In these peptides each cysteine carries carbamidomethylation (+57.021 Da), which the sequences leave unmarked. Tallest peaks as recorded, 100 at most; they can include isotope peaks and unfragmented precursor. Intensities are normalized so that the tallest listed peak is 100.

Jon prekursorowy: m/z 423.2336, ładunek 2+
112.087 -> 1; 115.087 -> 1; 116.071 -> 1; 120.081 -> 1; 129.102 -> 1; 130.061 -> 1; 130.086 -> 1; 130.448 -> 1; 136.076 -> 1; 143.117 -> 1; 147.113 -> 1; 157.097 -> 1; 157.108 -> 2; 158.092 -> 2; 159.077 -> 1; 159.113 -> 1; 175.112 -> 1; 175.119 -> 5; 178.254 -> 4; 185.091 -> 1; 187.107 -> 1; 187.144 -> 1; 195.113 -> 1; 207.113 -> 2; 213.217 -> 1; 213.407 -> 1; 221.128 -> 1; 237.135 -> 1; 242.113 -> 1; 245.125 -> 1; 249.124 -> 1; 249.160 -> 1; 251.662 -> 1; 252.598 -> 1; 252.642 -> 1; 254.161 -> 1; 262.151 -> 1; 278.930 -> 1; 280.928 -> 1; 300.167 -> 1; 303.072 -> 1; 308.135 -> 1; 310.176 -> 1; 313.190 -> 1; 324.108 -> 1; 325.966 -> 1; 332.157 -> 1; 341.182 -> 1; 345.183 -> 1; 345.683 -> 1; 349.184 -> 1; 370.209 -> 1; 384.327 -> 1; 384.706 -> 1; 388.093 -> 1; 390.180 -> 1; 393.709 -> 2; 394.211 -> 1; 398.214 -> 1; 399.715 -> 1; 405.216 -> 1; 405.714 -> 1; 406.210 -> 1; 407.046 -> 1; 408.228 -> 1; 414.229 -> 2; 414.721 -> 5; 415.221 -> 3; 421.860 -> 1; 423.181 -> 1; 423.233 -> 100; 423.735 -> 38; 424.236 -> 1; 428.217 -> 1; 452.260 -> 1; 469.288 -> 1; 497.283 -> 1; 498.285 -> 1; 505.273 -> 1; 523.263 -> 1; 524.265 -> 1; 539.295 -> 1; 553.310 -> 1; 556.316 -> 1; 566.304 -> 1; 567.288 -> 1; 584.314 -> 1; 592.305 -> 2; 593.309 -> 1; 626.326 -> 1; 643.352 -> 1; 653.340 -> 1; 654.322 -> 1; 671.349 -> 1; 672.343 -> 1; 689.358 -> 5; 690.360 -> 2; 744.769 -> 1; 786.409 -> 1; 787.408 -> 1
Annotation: 112.087 = Imm-R-17, 157.108 = y1-18, 158.092 = y1-17, 175.119 = y1, 237.135 = b2-17, 245.125 = y2-17, 254.161 = b2, 262.151 = y2, 332.157 = y3-17, 341.182 = internal-PDK, 345.183 = y6^2, 345.683 = y6^2 iso1, 349.184 = y3, 414.229 = prec-18^2, 414.721 = prec-17^2, 415.221 = prec-17^2 iso1, 423.233 = prec^2, 423.735 = prec^2 iso1, 424.236 = prec^2 iso2, 428.217 = internal-PDKS, 469.288 = a4, 497.283 = b4, 498.285 = b4 iso1, 556.316 = a5, 566.304 = b5-18, 567.288 = b5-17, 584.314 = b5, 592.305 = y5, 593.309 = y5 iso1, 643.352 = a6, 653.340 = b6-18, 654.322 = b6-17, 671.349 = b6, 689.358 = y6, 690.360 = y6 iso1
ID: RPDKSSR - probable
Modifications: none
Mass error: +1.3 ppm
Intensity explained: 81%
Cleavages seen: 5 of 6
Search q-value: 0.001
Neutral mass: 844.453 Da
Stretches of unproven order: D3-K4

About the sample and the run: The sample was sourced from Homo sapiens. Peptides were generated by digestion with trypsin. Instrument and fragmentation method: Orbitrap Fusion Lumos, HCD.